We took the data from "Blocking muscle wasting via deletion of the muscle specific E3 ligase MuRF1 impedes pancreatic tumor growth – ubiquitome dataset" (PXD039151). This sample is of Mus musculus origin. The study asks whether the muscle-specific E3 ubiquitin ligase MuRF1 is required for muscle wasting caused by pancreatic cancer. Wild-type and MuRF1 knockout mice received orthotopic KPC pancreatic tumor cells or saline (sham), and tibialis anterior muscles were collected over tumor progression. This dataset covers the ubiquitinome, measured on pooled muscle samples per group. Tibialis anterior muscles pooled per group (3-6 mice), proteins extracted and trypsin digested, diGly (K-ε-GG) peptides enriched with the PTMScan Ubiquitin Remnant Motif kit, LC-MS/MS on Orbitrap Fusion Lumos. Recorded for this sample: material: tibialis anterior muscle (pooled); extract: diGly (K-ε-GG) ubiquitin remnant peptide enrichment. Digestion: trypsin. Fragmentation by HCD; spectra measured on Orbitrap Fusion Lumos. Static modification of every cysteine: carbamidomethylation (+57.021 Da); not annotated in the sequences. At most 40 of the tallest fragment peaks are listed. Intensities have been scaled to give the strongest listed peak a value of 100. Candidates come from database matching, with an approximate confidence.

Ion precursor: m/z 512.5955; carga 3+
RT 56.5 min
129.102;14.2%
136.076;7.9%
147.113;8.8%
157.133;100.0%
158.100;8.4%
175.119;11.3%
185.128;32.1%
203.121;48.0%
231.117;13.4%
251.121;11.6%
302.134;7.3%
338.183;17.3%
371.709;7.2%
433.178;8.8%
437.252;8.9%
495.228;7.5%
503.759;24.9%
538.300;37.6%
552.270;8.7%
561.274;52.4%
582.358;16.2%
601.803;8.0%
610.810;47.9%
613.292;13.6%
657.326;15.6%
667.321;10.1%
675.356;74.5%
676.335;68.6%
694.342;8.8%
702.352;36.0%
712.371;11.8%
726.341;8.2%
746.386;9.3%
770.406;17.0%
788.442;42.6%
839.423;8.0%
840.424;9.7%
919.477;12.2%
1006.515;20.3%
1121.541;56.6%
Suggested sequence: AIMVDSMLHTVYR
Confidence: confident, 99%
Theoretical neutral mass: 1534.7636 Da; Share of listed intensity explained: 77%; Cleavages seen: 11 of 12; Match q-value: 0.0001; Protein's organism: Mus musculus; Observed mass: 1534.765 Da
Identified fragments: 136.08 (imm(Y)); 157.13 (a2); 175.12 (y1); 185.13 (b2); 203.12 (int(MV-CO)); 231.12 (int(MV)); 302.13 (int(VDS)); 338.18 (y2); 433.18 (int(MVDS)); 437.25 (y3); 503.76 (y8(2+)); 538.30 (y4); 552.27 (y9-H2O(2+)); 561.27 (y9(2+)); 601.80 (y10-H2O(2+)); 610.81 (y10(2+)); 667.32 (y11-H2O(2+)); 675.36 (y5); 676.34 (y11(2+)); 788.44 (y6); 919.48 (y7); 1006.52 (y8); 1121.54 (y9)